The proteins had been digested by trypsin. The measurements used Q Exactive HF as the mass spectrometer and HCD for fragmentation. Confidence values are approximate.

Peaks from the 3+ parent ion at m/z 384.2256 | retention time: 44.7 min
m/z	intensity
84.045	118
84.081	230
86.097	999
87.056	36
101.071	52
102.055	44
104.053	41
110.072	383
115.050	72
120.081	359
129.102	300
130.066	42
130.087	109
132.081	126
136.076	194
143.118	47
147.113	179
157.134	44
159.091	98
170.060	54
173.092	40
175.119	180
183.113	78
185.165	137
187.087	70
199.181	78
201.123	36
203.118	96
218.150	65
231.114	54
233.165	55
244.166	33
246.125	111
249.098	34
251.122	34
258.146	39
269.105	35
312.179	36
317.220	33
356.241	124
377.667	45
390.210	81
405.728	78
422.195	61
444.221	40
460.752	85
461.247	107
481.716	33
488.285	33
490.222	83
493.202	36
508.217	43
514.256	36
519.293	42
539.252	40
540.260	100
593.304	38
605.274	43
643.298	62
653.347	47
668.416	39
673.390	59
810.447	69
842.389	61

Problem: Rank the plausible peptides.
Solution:
* LVQHDLQVAK, probability 99%

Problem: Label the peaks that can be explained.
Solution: 86.10 = Imm-L/I | 110.07 = Imm-H | 129.10 = y1-H2O+ | 84.08 = Imm-K-NH3 | 147.11 = y1+ | 185.17 = a2+ | 84.05 = Imm-Q-NH3 | 130.09 = y1-NH3+ | 461.25 = b4-NH3+ | 460.75 = y8-H2O++ | 405.73 = y7++ | 810.45 = y7+ | 218.15 = y2+ | 673.39 = y6+ | 101.07 = Imm-Q | 519.29 = y9++ | 593.30 = b5+ | 201.12 = y2-NH3+ | 317.22 = y3+